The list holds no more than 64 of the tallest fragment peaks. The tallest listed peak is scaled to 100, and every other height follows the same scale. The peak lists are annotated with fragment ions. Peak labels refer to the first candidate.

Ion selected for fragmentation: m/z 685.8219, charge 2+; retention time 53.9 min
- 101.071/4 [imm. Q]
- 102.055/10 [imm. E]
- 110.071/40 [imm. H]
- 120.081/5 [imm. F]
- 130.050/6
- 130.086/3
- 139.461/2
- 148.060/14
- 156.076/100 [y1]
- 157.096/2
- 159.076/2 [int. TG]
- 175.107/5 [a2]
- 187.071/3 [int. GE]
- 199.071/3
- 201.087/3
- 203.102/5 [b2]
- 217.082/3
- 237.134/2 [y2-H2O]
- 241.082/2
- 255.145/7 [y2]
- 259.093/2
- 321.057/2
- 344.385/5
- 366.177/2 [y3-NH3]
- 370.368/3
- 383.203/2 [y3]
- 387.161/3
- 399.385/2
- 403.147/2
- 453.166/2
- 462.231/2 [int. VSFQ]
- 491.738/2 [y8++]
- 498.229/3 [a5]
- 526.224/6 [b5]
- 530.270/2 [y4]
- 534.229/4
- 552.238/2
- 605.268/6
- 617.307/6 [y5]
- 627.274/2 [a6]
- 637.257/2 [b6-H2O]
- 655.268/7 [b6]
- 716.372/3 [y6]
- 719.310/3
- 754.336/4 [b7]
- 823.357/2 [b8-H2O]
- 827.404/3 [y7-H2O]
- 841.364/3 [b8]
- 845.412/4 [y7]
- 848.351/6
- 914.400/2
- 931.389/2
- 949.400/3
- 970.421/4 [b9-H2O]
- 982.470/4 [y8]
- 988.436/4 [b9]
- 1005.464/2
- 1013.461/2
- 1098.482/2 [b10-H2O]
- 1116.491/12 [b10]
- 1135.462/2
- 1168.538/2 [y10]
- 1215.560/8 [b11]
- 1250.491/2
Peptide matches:
1) TTGEHEVSFQVH - 99%
Mods: none | Formula: C59H87N17O21 | Precursor mass error: +2.2 ppm | Matched intensity: 75% | Protein: Large ribosomal subunit protein bL9 (rplI, P0A7R3) | Precursor neutral mass: 1369.629 Da | Cleavage: one end was not made by the enzyme | Order not shown by the fragments: G3-E4

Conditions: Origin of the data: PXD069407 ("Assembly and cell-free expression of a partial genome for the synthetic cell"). A multicistronic plasmid carrying several genes relevant to a synthetic cell, forming a partial minimal genome, was expressed in the recombinant PURE cell-free system. Conditions of this sample: material: cell-free expression reaction (PURE system); time: 16 h at 37 °C; extract: tryptic digest. Peptides were produced with trypsin as the protease. Acquisition was done on Q Exactive.